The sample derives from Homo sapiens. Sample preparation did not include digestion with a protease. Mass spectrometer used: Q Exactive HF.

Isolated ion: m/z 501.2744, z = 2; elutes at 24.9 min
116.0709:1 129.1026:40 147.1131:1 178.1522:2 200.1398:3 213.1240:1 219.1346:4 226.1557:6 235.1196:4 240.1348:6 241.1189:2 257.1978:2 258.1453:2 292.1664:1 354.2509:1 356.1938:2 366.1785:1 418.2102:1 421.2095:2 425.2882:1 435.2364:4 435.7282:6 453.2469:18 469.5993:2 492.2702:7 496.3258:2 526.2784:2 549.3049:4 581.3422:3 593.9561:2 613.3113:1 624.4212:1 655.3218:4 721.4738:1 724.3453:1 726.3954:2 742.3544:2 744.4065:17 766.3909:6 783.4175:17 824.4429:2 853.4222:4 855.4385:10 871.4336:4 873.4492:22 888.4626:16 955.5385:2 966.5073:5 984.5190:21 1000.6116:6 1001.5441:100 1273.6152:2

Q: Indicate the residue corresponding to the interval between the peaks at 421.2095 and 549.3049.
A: The match is lysine (K): gap 128.0954, residue mass 128.0950.

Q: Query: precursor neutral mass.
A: 1000.534 Da, calculated as (m/z − 1.00728) × 2.

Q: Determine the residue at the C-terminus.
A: Leucine or isoleucine, written L/I.

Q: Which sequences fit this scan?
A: KEYKPHSI
Match probability: 99%

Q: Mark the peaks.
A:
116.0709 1 ?
129.1026 40 ?
147.1131 1 ?
178.1522 2 ?
200.1398 3 ?
213.1240 1 ?
219.1346 4 y2
226.1557 6 ?
235.1196 4 ?
240.1348 6 b2-H2O
241.1189 2 b2-NH3
257.1978 2 ?
258.1453 2 b2
292.1664 1 ?
354.2509 1 ?
356.1938 2 y3
366.1785 1 ?
418.2102 1 ?
421.2095 2 b3
425.2882 1 ?
435.2364 4 y4-H2O
435.7282 6 b7++
453.2469 18 y4
469.5993 2 ?
492.2702 7 parent-H2O++
496.3258 2 ?
526.2784 2 int. YKPH
549.3049 4 b4
581.3422 3 y5
593.9561 2 ?
613.3113 1 ?
624.4212 1 ?
655.3218 4 ?
721.4738 1 ?
724.3453 1 ?
726.3954 2 y6-H2O
742.3544 2 ?
744.4065 17 y6
766.3909 6 b6-NH3
783.4175 17 b6
824.4429 2 ?
853.4222 4 b7-NH3
855.4385 10 y7-H2O
871.4336 4 ?
873.4492 22 y7
888.4626 16 ?
955.5385 2 ?
966.5073 5 ?
984.5190 21 ?
1000.6116 6 ?
1001.5441 100 parent
1273.6152 2 ?

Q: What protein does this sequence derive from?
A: Lysine-specific demethylase 5C (KDM5C, P41229), residues 188 to 195 (not unique: other genes encoding it, 1).